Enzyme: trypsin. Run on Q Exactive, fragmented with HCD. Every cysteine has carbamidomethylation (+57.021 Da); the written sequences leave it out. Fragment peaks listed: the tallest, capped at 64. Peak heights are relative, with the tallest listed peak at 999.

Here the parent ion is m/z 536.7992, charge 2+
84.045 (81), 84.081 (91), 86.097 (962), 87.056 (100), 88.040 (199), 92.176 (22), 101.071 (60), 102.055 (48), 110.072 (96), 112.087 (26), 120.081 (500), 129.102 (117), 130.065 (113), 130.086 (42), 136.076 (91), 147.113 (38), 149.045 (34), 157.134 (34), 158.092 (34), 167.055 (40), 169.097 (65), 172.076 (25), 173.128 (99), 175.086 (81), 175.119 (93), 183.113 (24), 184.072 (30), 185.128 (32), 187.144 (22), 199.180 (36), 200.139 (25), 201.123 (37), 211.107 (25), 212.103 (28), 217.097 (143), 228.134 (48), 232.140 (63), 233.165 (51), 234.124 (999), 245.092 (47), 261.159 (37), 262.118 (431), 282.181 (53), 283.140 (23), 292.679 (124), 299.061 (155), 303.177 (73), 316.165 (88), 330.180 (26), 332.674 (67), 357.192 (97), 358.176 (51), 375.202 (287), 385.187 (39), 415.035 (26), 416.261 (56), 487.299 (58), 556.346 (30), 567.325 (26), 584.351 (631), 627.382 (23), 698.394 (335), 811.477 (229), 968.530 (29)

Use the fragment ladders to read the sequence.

Precursor m/z 536.7992 at 2+ works out to 1071.584 Da neutral mass.

y series, C-terminal end first, starting from the mass of water plus a proton (19.018):
y1 175.119: +156.101 = R
y2 232.140: +57.021 = G
y3 303.177: +71.037 = A
y4 416.261: +113.084 = L/I
y5 487.299: +71.038 = A
y6 584.351: +97.052 = P
y7 698.394: +114.043 = N
y8 811.477: +113.083 = L/I
Last y ion to whole peptide (MH+): 261.11 = a gap that may be F + N (this step gives no order)

The b ions, taken from the N-terminus, build up from a proton (1.007):
b2 262.118: +261.111 = a gap that may be F + N (this step gives no order)
b3 375.202: +113.084 = L/I

These singly charged ions give only part of the sequence: [261.111]LNPALAGR. Any L could be I.

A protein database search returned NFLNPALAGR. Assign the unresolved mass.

Gap 261.111 -> NF (261.111)
Peptide mass: 1071.583 Da (calculated).

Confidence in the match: confident
Ion assignments: immonium L/I (86.097), a1 (87.056), immonium R-NH3 (112.087), immonium F (120.081), AL-CO internal (157.134), y1-NH3 (158.092), PA internal (169.097), y1 (175.119), AL internal (185.128), LN-CO internal (200.139), NP internal (212.103), LN internal (228.134), y2 (232.140), FL-CO internal (233.165), a2 (234.124), b2-NH3 (245.092), FL internal (261.159), b2 (262.118), PAL internal (282.181), NPA internal (283.140), y6++ (292.679), y3 (303.177), b3-H2O (357.192), b3-NH3 (358.176), b3 (375.202), y4 (416.261), y5 (487.299), y6-NH3 (567.325), y6 (584.351), y7 (698.394), y8 (811.477)